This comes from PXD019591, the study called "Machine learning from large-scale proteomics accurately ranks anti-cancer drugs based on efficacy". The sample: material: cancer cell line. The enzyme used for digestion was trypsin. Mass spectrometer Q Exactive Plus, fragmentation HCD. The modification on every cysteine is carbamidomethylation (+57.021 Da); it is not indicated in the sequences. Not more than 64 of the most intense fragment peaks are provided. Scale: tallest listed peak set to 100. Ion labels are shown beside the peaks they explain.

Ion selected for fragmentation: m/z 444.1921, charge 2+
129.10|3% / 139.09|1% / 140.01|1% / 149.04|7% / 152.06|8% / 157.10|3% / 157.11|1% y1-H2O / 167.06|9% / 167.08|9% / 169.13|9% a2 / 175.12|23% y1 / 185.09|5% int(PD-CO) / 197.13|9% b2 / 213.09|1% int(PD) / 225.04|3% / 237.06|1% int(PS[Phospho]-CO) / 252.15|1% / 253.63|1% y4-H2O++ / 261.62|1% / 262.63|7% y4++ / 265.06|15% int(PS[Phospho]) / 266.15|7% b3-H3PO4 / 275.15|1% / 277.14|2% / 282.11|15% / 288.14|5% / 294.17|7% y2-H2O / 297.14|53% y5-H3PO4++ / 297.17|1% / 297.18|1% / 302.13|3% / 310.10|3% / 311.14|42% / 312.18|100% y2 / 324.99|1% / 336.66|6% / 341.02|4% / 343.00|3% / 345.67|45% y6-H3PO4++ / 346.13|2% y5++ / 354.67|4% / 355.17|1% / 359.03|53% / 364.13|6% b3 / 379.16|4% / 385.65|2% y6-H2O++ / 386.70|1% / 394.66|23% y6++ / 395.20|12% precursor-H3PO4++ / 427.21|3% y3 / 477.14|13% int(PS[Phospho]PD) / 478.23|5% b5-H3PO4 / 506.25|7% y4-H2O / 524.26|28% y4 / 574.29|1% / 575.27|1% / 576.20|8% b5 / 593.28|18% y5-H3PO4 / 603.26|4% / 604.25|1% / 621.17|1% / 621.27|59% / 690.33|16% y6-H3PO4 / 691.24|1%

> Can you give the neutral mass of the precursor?
That works out to 886.370 Da: (m/z − 1.00728) × 2.

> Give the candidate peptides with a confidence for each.
VPS[Phospho]PDHR
ID confidence: very high
Lower-ranked matches: none

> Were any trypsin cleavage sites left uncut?
Count: 0.